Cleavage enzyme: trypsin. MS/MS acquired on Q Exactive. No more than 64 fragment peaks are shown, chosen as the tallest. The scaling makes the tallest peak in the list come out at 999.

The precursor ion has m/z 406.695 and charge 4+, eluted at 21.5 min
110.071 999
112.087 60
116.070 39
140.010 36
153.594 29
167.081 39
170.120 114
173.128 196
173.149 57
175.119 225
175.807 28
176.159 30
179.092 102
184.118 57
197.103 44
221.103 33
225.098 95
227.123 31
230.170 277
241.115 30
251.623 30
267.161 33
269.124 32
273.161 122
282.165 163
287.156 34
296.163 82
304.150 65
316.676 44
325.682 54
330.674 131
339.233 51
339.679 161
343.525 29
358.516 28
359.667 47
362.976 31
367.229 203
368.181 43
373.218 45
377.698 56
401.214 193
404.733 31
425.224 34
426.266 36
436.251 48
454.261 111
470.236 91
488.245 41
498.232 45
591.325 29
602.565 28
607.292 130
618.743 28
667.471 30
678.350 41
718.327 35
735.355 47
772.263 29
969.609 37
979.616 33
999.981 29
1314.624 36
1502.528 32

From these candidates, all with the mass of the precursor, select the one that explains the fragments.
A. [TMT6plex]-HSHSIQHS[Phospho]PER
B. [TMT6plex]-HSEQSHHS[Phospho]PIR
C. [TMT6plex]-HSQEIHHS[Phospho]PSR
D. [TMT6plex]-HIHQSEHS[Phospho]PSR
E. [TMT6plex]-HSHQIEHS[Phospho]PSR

A fits best.

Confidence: very high, 99%
Assigned peaks:
Imm-H: 110.071
Imm-R-NH3: 112.087
y1: 175.119
b1^2: 184.118
internal SH-CO: 197.103
internal SH: 225.098
tag ion: 230.170
b3-H2O^2: 287.156
b3^2: 296.163
y5-H3PO4^2: 304.150
b4-H2O^2: 330.674
a1: 339.233
b4^2: 339.679
b1: 367.229
y6-H3PO4^2: 368.181
y3: 401.214
a2: 426.266
b2-H2O: 436.251
b2: 454.261
y4-H3PO4: 470.236
b3: 591.325
y5-H3PO4: 607.292
b4: 678.350
y6-H3PO4: 735.355